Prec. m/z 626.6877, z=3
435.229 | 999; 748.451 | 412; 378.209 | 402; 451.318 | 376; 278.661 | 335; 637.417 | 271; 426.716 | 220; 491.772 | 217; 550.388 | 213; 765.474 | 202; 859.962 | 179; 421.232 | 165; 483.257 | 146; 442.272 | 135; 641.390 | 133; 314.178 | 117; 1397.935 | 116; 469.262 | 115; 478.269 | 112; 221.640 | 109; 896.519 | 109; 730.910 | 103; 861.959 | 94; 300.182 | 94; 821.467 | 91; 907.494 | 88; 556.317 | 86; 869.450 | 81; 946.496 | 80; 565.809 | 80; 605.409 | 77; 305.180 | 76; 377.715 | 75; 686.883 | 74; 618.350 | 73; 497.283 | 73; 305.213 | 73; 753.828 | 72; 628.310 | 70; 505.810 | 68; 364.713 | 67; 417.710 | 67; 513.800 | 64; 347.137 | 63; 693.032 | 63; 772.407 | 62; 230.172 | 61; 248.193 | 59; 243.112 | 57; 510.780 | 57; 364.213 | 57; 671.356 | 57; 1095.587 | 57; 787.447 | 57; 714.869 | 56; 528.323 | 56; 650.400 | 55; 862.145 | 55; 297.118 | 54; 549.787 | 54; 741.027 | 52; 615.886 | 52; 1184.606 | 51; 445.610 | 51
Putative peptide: (+304.21)-HNAQNLMQSVK(+304.21)
Estimated confidence: 99%
Explained intensity: 58% | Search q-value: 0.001 | Taxon: Homo sapiens | Termini: one end was not made by the enzyme | Residues the ladder does not order: none
Annotation: 435.229: b5^2, 748.451: y4-17, 378.209: b4^2, 451.318: y1, 278.661: b2^2, 637.417: y3, 426.716: b5-17^2, 491.772: b6^2, 550.388: y2, 765.474: y4, 483.257: b6-17^2, 442.272: b1, 314.178: b3^2, 221.640: b1^2, 896.519: y5, 556.317: b2, 869.450: b5, 305.213: cleaved tag, 347.137: MQS internal, 528.323: a2

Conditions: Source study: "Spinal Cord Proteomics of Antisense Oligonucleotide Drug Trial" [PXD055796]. Sample species: Homo sapiens. Conditions of this sample: run type: fraction series; material: spinal cord tissue; extract: high-pH reversed-phase peptide fraction; fraction: 05. Enzymatic digestion was performed using trypsin. Fragmentation was carried out by HCD, with Orbitrap Astral as the instrument.